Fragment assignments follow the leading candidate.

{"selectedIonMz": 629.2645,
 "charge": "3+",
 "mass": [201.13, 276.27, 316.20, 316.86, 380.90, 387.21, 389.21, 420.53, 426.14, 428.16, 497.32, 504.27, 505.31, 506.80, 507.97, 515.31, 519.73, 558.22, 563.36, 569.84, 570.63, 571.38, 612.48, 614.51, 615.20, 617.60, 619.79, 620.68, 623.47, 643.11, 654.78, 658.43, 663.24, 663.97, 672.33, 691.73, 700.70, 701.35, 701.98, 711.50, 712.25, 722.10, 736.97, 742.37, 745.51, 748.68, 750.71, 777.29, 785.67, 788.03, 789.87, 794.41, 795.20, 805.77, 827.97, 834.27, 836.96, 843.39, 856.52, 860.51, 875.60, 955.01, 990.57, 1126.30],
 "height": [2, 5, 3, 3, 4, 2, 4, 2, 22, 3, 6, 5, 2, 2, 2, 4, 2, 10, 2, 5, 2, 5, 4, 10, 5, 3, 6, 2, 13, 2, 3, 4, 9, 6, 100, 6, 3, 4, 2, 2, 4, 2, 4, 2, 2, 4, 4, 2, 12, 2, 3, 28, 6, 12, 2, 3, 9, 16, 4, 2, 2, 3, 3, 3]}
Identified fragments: 276.27 y2 +TR; 389.21 y3 +I; 504.27 y4 +D; 875.60 y7 +DQQ; 990.57 y8 +D; 672.33 y11 2+ +DAS[Phospho]; 785.67 y14 2+ +AGV; 843.39 y15 2+ +D; 201.13 b2 +SI; 316.20 b3 +D; 387.21 b4 +A; 658.43 b7 +GVD; 1126.30 b11; 691.73 b13 2+ +QQ; 805.77 b15 2+ +DI; 856.52 b16 2+ +T; 663.24 y11-H2O 2+; 736.97 y14-H3PO4 2+; 794.41 y15-H3PO4 2+; 426.14 b5-H2O; 614.51 y10 2+ or y5-H2O; 505.31 y4 13C
Call: SIDAGVDAS[Phospho]DDQQDITR - 0.99
Modified residues: phosphorylation on S9
Formula: C71H117N22O36P
Calculated monoisotopic mass: 1884.7738 Da
Share of listed intensity explained: 62%
Bond coverage: 12 of 16
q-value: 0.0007
Precursor neutral mass: 1884.772 Da
Order not shown by the fragments: S1-I2, G5-V6, A8-S9

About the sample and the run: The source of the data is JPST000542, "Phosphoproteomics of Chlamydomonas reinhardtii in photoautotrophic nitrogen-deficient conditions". Phosphopeptide-enriched digests of Chlamydomonas cells analysed by LC-MS/MS on an LTQ Orbitrap. The sample: organism: Chlamydomonas reinhardtii; material: cells; genotype: wild type; medium: photoautotrophic, nitrogen-deficient, air with 5% CO2. The protease here was trypsin. Source instrument: LTQ Orbitrap. Low-resolution MS/MS; allow 0.5 m/z on fragment masses.